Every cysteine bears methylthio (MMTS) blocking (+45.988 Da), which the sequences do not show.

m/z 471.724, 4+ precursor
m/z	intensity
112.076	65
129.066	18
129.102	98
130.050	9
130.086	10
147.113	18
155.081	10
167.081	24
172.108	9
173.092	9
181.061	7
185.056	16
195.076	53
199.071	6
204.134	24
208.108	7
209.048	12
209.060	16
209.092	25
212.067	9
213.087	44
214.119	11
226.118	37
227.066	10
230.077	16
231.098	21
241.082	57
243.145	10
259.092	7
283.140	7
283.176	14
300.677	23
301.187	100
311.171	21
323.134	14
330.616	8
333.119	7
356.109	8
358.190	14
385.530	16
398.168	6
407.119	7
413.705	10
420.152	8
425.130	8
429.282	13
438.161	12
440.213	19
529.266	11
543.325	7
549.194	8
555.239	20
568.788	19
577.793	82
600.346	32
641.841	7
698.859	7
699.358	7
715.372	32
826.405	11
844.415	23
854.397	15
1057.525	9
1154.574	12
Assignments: y1 +K = 147.113, y2 +G = 204.134, y3 +P = 301.187, y4 +K = 429.282, y5 +N = 543.325, y6 +G = 600.346, y6++ = 300.677, y7 +D = 715.372, y7++ = 358.190, y8 +E = 844.415, y10 +GK[Formyl] = 1057.525, y10++ = 529.266, y11 +P = 1154.574, y11++ = 577.793, y11+++ = 385.530, y12++ +K = 641.841, y13++ +N = 698.859, b2 +EE = 259.092, y1-H2O = 129.102, y1-NH3 = 130.086, y3-H2O = 283.176, y8-H2O = 826.405, y8-H2O++ = 413.705, y11-H2O++ = 568.788, b2-H2O = 241.082, b3-H2O = 356.109, a2 = 231.098, int PG = 155.081, int GK[Formyl] = 214.119, int DN = 230.077, int NK = 243.145, int PGK[Formyl] = 311.171, int PGK[Formyl]E = 440.213, int PGK[Formyl]ED = 555.239, y13++ iso1 = 699.358
Interpretation: EEDNNKPGK[Formyl]EDGNKPGK
ID confidence: 0.90
Mods: formylation on K9; Theoretical neutral mass: 1882.8657 Da; Share of listed intensity explained: 63%; Cleavages seen: 13 of 16; Protein match: Immunoglobulin G-binding protein A (spa, P38507); Measured neutral mass: 1882.867 Da

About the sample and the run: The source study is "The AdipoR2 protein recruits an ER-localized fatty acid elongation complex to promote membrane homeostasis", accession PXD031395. The study's record names Caenorhabditis elegans and Homo sapiens. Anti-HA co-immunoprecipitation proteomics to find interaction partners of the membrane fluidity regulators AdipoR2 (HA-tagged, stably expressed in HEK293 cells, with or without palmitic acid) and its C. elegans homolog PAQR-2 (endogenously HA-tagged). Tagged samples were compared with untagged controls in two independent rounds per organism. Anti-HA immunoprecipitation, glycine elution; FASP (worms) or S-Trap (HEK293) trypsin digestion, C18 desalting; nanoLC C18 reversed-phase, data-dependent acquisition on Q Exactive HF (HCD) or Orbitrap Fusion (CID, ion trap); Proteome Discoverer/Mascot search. Conditions of this sample: strain: HEK293; material: cells; extract: anti-HA immunoprecipitate; method: Q Exactive HF, HCD. Protease used: trypsin. Frag. method: HCD.